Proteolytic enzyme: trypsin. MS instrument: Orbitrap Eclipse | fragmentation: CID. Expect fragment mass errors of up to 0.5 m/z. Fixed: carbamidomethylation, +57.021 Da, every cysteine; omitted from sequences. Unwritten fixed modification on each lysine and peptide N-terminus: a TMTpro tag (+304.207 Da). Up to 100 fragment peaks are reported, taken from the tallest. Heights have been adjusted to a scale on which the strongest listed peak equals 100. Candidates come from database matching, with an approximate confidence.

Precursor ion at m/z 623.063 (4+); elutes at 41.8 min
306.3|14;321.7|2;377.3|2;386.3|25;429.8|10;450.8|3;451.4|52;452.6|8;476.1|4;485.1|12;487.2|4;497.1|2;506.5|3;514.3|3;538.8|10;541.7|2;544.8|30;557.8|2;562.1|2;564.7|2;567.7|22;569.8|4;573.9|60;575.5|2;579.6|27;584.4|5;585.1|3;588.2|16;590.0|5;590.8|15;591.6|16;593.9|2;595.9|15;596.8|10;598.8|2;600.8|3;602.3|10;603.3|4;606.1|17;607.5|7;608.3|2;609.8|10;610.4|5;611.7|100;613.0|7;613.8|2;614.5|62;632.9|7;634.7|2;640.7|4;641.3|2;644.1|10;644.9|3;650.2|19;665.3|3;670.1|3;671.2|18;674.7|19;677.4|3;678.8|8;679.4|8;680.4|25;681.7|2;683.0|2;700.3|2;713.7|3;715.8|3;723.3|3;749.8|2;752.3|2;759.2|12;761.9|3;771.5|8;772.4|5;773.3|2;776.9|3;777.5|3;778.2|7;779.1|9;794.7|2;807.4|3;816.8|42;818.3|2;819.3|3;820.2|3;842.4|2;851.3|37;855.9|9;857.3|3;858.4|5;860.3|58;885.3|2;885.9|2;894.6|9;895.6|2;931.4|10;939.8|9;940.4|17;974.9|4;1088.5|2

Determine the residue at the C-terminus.
Residue: lysine (K).

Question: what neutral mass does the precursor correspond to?
With 1.00728 as the proton mass, (m/z − 1.00728) × 4 = 2488.223 Da.

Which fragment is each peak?
y2^2+: 306.3
y3^2+: 386.3
y4^2+: 429.8
y1: 451.4
y1 iso1: 452.6
b6^2+: 485.1
b11^3+: 544.8
b12^3+: 573.9
b8-H2O^2+: 606.1
a3: 614.5
b9^2+: 679.4
b14^3+: 680.4
b10^2+: 759.2
y3: 771.5
b11^2+: 816.8
b12-H2O^2+ or b12-NH3^2+: 851.3
y4: 858.4
b12^2+: 860.3
b13^2+: 939.8

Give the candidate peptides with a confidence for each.
VHTGLRPYQCDSCCK (99%)

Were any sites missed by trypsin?
None.

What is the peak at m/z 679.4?
The m/z 679.4 peak is b9^2+, meaning the first 9 residues (VHTGLRPYQ), charge 2+.

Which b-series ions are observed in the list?
b6, b9, b10, b11, b12, b13 and b14.